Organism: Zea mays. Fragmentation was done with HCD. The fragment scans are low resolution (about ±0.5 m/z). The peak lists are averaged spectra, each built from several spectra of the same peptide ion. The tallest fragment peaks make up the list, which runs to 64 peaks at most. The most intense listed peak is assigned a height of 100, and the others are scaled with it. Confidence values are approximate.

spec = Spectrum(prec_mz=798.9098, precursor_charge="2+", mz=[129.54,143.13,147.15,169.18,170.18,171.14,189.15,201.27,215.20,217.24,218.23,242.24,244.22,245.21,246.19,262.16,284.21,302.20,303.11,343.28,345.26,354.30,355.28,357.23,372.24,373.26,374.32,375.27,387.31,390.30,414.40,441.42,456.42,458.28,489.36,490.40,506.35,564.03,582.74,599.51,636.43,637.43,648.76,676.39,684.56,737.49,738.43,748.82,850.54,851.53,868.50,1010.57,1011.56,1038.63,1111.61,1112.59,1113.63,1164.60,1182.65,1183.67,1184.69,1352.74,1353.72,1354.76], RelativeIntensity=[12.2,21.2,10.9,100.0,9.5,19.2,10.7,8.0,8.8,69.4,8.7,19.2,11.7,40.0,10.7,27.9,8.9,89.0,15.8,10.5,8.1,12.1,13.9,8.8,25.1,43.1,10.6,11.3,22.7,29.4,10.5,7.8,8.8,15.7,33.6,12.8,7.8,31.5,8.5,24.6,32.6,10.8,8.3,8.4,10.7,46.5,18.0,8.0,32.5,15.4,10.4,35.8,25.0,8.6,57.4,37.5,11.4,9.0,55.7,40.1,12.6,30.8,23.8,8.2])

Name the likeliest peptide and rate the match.
1. LMGLATC[+57.0215]LTFVQDK	firm, 99%

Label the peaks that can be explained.
147.15 -> y(1), 217.24 -> a(2), 244.22 -> y(2)-18, 245.21 -> b(2), 262.16 -> y(2), 284.21 -> b(3)-18, 302.20 -> b(3), 372.24 -> y(3)-18, 373.26 -> y(3)-17, 374.32 -> y(3)-17 iso1, 387.31 -> a(4), 390.30 -> y(3), 458.28 -> a(5), 489.36 -> y(4), 490.40 -> y(4) iso1, 636.43 -> y(5), 637.43 -> y(5) iso1, 737.49 -> y(6), 738.43 -> y(6) iso1, 850.54 -> y(7), 851.53 -> y(7) iso1, 1010.57 -> y(8), 1011.56 -> y(8) iso1, 1111.61 -> y(9), 1112.59 -> y(9) iso1, 1164.60 -> y(10)-18, 1182.65 -> y(10), 1183.67 -> y(10) iso1, 1352.74 -> y(12), 1353.72 -> y(12) iso1

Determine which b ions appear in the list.
b2 and b3.